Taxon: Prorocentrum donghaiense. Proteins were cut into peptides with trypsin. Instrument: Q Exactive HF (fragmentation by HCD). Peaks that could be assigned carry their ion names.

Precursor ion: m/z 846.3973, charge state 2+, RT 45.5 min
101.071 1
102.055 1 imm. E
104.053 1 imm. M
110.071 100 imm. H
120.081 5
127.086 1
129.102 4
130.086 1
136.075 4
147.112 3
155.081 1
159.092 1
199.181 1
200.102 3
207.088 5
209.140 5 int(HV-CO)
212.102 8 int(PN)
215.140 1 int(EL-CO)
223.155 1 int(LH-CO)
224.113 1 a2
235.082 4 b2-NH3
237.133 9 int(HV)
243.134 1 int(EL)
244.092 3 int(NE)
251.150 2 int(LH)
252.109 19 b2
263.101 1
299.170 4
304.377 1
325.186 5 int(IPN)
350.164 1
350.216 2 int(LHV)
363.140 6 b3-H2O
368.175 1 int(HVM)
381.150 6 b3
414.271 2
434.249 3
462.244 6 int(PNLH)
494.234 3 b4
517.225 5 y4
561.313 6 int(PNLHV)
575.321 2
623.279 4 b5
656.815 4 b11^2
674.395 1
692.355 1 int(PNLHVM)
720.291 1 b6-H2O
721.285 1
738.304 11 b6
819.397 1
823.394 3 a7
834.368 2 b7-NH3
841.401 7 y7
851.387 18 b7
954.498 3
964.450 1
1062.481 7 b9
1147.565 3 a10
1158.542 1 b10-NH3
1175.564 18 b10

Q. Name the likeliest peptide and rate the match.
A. HNELEDIPNLHVMM
Estimated confidence: 99%

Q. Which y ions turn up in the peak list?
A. y4 and y7.

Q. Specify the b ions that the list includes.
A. b2, b3, b4, b5, b6, b7, b9, b10 and b11.

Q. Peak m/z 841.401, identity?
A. Assignment for m/z 841.401: y7, i.e. the last 7 residues (PNLHVMM), charge 1+.